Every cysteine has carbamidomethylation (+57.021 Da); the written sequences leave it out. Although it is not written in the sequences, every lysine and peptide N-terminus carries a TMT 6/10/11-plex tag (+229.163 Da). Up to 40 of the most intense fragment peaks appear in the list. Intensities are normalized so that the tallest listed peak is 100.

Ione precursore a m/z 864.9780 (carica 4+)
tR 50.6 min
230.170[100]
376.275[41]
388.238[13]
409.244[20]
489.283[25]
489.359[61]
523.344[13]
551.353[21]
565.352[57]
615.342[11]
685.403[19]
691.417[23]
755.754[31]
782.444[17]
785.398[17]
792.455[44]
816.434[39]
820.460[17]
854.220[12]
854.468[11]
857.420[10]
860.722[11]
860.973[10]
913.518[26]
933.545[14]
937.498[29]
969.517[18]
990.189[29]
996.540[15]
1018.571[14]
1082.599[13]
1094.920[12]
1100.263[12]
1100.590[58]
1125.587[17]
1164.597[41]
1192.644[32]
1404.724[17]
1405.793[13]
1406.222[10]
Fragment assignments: 376.275 y1; 489.359 y2; 691.417 y4; 820.460 y5; 933.545 y6; 1192.644 y8; 1404.724 y10; 816.434 y12^2; 937.498 y14^2; 1164.597 y18^2; 388.238 b2; 489.283 b3; 685.403 b5; 565.352 b7^2; 792.455 b11^2; 913.518 b13^2; 755.754 b17^3; 990.189 b23^3; 1018.571 b15-17^2; 860.722 precursor-17^4; 230.170 tag ion; 860.973 precursor-17^4+i
Leading candidate: GTTPVSKPLEDIEARPDMQLESDLK
Chance of being right: 99%
PTMs: only the fixed ones; Share of listed intensity explained: 70%; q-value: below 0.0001; From protein: Supervillin (SVIL, O95425); Species: Homo sapiens; Stretches of unproven order: G1-T2, P4-V5, S6-K7, P8-D11, I12-E13, A14-R15, P16-D17, M18-Q19, S22-D23

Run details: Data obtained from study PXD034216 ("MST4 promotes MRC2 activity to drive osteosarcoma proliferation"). This one is from Homo sapiens. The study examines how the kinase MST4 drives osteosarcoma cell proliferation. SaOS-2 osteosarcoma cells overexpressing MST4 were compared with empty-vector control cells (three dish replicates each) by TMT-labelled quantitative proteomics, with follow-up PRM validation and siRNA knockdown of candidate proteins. The sample: strain: SaOS-2; material: osteosarcoma cells; tmt mix: MST4 overexpression and empty vector control, three replicates each. Proteins were subjected to digestion with trypsin. The peptide ions were fragmented by HCD; the mass spectrometer was Orbitrap Fusion.